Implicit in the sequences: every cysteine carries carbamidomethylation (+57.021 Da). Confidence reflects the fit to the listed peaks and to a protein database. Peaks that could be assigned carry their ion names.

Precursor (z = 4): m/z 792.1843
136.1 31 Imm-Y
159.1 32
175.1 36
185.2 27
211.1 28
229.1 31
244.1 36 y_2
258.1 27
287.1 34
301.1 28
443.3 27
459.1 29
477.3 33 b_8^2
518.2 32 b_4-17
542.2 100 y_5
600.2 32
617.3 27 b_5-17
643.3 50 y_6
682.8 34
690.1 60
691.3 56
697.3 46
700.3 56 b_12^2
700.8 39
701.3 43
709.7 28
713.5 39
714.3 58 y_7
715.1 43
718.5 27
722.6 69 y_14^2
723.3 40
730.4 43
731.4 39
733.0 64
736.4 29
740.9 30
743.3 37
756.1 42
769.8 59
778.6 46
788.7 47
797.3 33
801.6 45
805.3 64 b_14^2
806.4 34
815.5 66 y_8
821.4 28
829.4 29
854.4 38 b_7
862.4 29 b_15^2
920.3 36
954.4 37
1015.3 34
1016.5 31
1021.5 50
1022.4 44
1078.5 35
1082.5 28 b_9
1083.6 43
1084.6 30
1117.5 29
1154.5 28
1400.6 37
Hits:
* RHIQVGYVEVM[Oxidation]APLLVNSQSLTATGQLPK, very high, 99%
Formula: C140H233N39O42S; Calculated monoisotopic mass: 3164.7016 Da; Matched intensity: 28%; Cleavages seen: 11 of 28; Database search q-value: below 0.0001; From protein: Serine--tRNA ligase (serS, Q10YR2); Taxon: Trichodesmium erythraeum; Measured neutral mass: 3164.708 Da; Order not fixed by the main ion series: R1-Y7, V10-A12, P13-L14, V16-L21, G25-L27, P28-K29

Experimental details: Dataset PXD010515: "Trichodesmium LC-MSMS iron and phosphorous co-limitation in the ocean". Derived from Trichodesmium erythraeum IMS101. Conditions of this sample: strain: IMS101. Proteolysis was carried out with trypsin. The instrument used was Orbitrap Fusion. Fragments were measured at unit resolution, so match them within 0.5 m/z.